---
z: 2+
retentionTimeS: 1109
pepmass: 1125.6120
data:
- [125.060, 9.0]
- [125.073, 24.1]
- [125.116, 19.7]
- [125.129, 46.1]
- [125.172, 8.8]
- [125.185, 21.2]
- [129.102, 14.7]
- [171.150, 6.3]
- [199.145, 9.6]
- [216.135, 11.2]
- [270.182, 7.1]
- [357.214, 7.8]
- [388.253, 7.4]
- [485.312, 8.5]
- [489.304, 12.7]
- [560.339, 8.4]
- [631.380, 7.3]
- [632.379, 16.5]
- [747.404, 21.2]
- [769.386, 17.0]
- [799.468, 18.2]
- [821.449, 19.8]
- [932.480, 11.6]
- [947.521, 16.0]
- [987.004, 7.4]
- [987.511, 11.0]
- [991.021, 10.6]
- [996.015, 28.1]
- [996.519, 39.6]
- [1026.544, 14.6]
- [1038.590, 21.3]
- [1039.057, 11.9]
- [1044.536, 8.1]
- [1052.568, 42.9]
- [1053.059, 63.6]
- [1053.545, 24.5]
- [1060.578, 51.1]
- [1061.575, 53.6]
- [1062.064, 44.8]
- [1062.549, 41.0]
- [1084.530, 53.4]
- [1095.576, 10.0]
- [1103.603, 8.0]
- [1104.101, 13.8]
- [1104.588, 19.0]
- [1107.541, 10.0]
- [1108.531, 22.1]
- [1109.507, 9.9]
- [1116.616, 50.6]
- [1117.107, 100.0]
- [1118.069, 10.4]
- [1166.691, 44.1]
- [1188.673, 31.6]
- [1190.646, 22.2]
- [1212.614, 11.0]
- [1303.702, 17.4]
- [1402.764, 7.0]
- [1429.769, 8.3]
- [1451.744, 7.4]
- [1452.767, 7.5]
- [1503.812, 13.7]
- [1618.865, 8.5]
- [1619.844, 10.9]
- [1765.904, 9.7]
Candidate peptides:
* VVASKFDTVDKPAAPAAATQLK + a sodium ion in place of a proton (+21.982 Da) (site open), probability 0.90
Protein match: S-layer protein (slp, Q6M088) | Organism: Methanococcus maripaludis
Interpreted peaks: y1-H2O (129.102), a2 (171.150), b2 (199.145), int. SK (216.135), b3 (270.182), b4 (357.214), y3 (388.253), b5 (485.312), y4 (489.304), y5 (560.339), y6 (631.380), b6 (632.379), b7 (747.404), y8 (799.468), b9 (947.521), b20-H2O++ (987.004), b20-NH3++ (987.511), y19++ (991.021), b20++ (996.015), b20++ iso1 (996.519), y20++ (1026.544), y11 (1038.590), b21++ (1052.568), b10 (1084.530), prec-H2O++ (1116.616), prec-NH3++ (1117.107), y12 (1166.691), b11 (1212.614), y13 (1303.702), y14 (1402.764), b14 (1451.744), y15 (1503.812), y16 (1618.865), b16 (1619.844), y17 (1765.904)

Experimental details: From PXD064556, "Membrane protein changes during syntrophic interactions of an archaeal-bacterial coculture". The study's record names Nitratidesulfovibrio vulgaris str. Hildenborough and Methanococcus maripaludis S2. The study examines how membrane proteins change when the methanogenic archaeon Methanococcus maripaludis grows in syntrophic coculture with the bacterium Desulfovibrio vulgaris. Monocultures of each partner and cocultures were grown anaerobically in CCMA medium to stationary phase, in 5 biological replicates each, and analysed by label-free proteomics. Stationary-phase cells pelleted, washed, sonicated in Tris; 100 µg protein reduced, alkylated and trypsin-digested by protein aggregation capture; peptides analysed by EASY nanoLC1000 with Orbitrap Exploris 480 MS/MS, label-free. Experimental condition: treatment: monoculture; material: whole cells; medium: CCMA medium, anaerobic, 37 °C; time: stationary phase. Protein digestion was performed with trypsin. These are HCD spectra acquired on Orbitrap Exploris 480.